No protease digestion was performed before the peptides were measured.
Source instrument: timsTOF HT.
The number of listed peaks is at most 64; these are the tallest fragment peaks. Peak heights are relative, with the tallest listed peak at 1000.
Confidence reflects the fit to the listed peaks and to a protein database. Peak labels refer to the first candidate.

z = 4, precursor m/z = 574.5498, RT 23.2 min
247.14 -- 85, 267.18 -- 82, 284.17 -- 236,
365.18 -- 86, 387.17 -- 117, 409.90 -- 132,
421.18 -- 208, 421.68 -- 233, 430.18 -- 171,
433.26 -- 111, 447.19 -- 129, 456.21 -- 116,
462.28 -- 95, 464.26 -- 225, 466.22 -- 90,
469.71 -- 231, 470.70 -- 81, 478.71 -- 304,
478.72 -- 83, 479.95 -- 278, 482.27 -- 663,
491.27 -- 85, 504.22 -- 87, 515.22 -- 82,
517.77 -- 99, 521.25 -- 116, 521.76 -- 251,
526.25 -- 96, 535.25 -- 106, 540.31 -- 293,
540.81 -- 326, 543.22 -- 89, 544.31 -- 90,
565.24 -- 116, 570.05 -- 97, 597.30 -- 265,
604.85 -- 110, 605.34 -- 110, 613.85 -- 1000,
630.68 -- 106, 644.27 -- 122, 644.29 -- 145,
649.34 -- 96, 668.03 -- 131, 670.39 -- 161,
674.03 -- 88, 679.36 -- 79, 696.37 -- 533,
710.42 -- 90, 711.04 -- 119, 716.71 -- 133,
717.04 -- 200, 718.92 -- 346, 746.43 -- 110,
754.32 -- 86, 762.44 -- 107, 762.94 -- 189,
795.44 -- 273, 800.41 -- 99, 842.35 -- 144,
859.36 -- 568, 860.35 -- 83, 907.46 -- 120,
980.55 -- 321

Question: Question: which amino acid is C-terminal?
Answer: Lysine, written K.

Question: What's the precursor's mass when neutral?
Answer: 2294.170 Da, found by subtracting 1.00728 from the m/z and multiplying the difference by 4.

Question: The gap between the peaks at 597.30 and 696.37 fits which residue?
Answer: A gap of 99.07 fits valine (V), residue mass 99.07.

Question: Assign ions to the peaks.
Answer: 247.14 [FV internal]; 284.17 [y2]; 421.18 [b7-H2O 2+]; 430.18 [b7 2+]; 462.28 [y8 2+]; 464.26 [y4-H2O]; 469.71 [b8-H2O 2+]; 478.71 [b8 2+]; 482.27 [y4]; 515.22 [a4]; 526.25 [b9-H2O 2+]; 535.25 [b9 2+]; 540.31 [y10 2+]; 540.81 [y10 2+ iso1]; 543.22 [b4]; 570.05 [precursor-H2O 4+]; 597.30 [y5]; 604.85 [y11-H2O 2+]; 605.34 [y11-NH3 2+]; 613.85 [y11 2+]; 630.68 [y17 3+]; 644.27 [b5]; 670.39 [y12 2+]; 696.37 [y6]; 710.42 [y13-NH3 2+]; 716.71 [y19 3+]; 717.04 [y19 3+ iso1]; 718.92 [y13 2+]; 754.32 [b6-H2O]; 762.44 [y14 2+]; 762.94 [y14 2+ iso1]; 795.44 [y7]; 800.41 [b14 2+]; 842.35 [b7-NH3]; 859.36 [b7]; 907.46 [b16 2+]; 980.55 [y9]

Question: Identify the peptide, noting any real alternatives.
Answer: FEEHTQSPIFVGKVVDPTHK
How sure: 99%
Other possibilities: nothing close

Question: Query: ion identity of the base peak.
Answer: Ion y11 2+ is the peak at m/z 613.85: the last 11 residues (FVGKVVDPTHK), charge 2+.

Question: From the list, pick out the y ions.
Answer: y2, y4, y5, y6, y7, y8, y9, y10, y11, y12, y13, y14, y17 and y19.

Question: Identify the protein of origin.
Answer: Alpha-1-antitrypsin 1-2 (Serpina1b, P22599), residues 394 to 413 (not unique: other genes encoding it, 1).

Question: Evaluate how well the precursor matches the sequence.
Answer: From the calculated m/z, 574.5497, an error of +0.2 ppm follows.